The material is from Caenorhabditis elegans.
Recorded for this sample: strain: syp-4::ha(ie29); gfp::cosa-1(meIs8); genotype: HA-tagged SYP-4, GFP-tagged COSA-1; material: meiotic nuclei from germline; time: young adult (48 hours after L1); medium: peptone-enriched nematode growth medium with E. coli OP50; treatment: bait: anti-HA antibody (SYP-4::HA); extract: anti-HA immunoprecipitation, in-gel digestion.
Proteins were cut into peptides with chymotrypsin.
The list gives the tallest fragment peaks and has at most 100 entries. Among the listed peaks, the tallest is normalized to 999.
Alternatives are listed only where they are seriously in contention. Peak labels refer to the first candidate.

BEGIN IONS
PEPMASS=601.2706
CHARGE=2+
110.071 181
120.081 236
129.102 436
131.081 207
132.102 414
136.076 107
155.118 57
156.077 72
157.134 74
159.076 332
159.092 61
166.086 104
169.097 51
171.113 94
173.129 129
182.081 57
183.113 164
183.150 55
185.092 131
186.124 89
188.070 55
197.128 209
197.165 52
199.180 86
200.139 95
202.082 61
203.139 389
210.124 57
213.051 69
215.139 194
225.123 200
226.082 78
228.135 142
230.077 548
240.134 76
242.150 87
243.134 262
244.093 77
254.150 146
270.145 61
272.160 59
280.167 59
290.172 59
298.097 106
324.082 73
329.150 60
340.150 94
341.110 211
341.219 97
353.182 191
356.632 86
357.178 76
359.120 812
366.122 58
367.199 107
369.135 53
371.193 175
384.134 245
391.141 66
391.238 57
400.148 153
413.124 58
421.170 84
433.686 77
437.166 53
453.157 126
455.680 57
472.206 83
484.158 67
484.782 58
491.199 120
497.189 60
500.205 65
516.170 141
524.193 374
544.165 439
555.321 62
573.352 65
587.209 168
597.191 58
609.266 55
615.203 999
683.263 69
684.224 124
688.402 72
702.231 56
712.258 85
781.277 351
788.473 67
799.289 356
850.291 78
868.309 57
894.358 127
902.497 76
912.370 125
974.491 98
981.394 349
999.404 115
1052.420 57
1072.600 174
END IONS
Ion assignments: y1+ (132.10); y2+ (203.14); y3+ (290.17); b3+ (384.13); b4+ (544.17); b5+ (615.20); b6+ (712.26); b6++ (356.63); b7+ (799.29); b7++ (400.15); b8+ (912.37); b9+ (999.40); b9++ (500.21); y3-H2O+ (272.16); b3-H2O+ (366.12); b5-H2O+ (597.19); b7-H2O+ (781.28); b7-H2O++ (391.14); b8-H2O+ (894.36); b9-H2O+ (981.39); b9-H2O++ (491.20); a4+ (516.17); a5+ (587.21); int HC(cam)A (369.14); int DHC(cam) (413.12); int DHC(cam)A (484.16); imm. H (110.07)
ID: MDHC(cam)APSLSAL
Estimated confidence: very strong, 99%
Alternative assignments: none
Modifications: carbamidomethylation on C4 | Molecular formula: C49H80N14O17S2 | Precursor mass error: -0.1 ppm | Share of listed intensity explained: 37% | Protein match: Nucleolar protein 56 (nol-56, Q21276) | Protein positions: 295-305 | Protein's organism: Caenorhabditis elegans | Peptide ends: one end was not made by the enzyme | Order taken from the database: M1-H3